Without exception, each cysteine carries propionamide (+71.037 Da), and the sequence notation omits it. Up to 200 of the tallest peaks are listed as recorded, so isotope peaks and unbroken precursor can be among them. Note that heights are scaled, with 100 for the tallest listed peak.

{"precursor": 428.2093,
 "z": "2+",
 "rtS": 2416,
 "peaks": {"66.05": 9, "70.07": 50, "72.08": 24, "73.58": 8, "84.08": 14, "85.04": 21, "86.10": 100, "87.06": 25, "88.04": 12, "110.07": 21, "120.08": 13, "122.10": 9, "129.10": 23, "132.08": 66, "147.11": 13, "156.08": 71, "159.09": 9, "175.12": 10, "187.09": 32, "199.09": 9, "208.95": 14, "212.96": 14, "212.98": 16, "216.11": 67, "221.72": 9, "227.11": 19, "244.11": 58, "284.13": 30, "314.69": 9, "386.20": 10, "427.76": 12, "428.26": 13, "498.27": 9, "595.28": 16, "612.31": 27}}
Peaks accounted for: 156.08 = y1 +H | 227.11 = y2 +A | 284.13 = y3 +G | 498.27 = y5 +TL | 612.31 = y6 +N | 244.11 = b2 +GW | 595.28 = y6-NH3 | 216.11 = a2 | 86.10 = imm L/I | 87.06 = imm N | 110.07 = imm H | 159.09 = imm W
Top candidate: GWNTLGAH (near certain)
Modified residues: none; Precursor mass error: +0.6 ppm; Intensity explained: 52%; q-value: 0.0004; Protein match: Peptidoglycan recognition protein 1 (PGLYRP1, Q8SPP7); Residues: 104-111; Specificity: one end was not made by the enzyme; Order not fixed by the main ion series: G1-W2, T4-L5

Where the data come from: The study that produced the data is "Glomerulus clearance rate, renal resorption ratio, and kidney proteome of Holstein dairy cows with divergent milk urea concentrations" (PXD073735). Organism(s): Bos taurus. Recorded for this sample: strain: German Holstein; material: kidney cortex and medulla; medium: total mixed ration, 15% crude protein. The proteins underwent trypsin digestion. Instrument of acquisition: Q Exactive HF.